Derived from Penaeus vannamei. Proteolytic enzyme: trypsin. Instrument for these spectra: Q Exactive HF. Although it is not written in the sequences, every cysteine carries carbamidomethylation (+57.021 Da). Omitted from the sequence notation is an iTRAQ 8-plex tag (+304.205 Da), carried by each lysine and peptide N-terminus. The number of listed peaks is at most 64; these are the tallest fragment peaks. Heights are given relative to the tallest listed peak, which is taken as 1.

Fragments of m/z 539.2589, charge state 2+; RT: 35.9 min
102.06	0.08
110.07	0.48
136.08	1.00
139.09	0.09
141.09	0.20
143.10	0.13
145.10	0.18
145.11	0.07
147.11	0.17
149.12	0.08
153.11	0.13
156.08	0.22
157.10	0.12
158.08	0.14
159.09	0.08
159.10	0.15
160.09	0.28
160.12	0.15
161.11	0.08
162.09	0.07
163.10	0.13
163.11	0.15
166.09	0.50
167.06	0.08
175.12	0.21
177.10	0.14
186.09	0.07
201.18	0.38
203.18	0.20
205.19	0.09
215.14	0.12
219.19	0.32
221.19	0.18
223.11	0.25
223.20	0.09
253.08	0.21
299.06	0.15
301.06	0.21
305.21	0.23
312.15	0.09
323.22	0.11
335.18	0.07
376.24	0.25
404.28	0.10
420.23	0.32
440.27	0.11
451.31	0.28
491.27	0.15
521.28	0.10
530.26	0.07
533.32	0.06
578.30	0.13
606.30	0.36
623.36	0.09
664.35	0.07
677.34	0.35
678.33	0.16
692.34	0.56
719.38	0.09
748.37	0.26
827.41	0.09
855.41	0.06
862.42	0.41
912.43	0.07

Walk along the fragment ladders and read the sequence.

The uncharged mass of the precursor at m/z 539.2589 (2+) is 1076.503 Da.

For the b series, read from the N-terminus and start from a proton (1.007):
b1 420.23: +419.22 = D with the terminal +304.21
b2 521.28: +101.05 = T
b3 578.30: +57.02 = G
b4 692.34: +114.04 = N
b5 855.41: +163.07 = Y
b6 912.43: +57.02 = G
Interval from the last b ion to the full peptide (MH+ less H2O): 147.07 = F

We match the spectrum to DTGNYGF, calculated mass 1076.508 Da.

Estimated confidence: confident, 98%
Annotation:
ion	m/z
y1	166.09
y2	223.11
b1	420.23
b2	521.28
b3	578.30
b4	692.34
b5	855.41
b6	912.43
a4	664.35
a5	827.41
precursor-H2O 2+	530.26
imm(Y)	136.08
intact tag	305.21